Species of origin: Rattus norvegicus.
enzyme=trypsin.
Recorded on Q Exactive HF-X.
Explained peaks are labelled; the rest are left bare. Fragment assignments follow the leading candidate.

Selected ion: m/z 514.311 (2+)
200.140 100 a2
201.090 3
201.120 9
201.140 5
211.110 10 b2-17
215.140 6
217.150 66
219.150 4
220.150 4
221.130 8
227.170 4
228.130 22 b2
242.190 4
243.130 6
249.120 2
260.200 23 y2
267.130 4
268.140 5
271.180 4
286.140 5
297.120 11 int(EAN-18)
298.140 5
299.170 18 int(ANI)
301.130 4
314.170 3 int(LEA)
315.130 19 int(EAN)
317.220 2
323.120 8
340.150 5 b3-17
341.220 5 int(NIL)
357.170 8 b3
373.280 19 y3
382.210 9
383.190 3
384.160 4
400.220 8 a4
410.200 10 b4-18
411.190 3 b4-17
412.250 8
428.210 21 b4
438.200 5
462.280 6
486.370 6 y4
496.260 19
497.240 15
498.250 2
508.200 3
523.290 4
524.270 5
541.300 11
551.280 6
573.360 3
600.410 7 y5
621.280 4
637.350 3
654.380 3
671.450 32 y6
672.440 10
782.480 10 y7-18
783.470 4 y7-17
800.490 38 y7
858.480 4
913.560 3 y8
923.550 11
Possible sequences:
1. NLEANILLK (99%)
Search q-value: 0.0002 | Protein: 2-Hydroxyacid oxidase 2 (Hao2, Q07523) | Organism: Rattus norvegicus